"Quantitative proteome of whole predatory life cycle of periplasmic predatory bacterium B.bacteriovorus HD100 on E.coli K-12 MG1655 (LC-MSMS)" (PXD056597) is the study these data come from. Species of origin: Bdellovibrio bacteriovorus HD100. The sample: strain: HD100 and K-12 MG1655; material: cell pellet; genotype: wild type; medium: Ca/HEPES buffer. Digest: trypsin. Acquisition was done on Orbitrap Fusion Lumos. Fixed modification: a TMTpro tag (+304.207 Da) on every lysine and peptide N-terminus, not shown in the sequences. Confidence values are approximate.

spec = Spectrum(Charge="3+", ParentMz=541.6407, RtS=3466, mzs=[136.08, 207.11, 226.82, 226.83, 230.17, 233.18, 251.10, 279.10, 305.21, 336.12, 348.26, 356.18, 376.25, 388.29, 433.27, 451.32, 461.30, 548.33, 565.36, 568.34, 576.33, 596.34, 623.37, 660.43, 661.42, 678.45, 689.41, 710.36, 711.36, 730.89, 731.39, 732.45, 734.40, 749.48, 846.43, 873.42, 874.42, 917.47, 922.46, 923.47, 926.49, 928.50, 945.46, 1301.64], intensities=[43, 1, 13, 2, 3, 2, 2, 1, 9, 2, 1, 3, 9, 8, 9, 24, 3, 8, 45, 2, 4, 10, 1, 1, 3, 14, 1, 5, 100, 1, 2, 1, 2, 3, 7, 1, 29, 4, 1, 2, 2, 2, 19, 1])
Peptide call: AGYDYALNK (prob. 99%)
Calculated monoisotopic mass: 1621.8961 Da
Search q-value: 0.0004
Protein match: Transport protein involved in the [Fe-S] cluster assembly (sufD, Q6MRA4)
Protein positions: 26-34
Precursor neutral mass: 1621.900 Da
Fragment annotation: y(1) = 451.32; y(2) = 565.36; y(3) = 678.45; y(4) = 749.48; b(1) = 376.25; b(2) = 433.27; b(3) = 596.34; b(4) = 711.36; b(5) = 874.42; b(6) = 945.46; y(2)-NH3 = 548.33; y(3)-NH3 = 661.42; y(4)-NH3 = 732.45; a(1) = 348.26; a(3) = 568.34; a(5) = 846.43; a(6) = 917.47; YD-CO internal = 251.10; YD internal = 279.10; GYD internal = 336.12; immonium Y = 136.08; intact tag = 305.21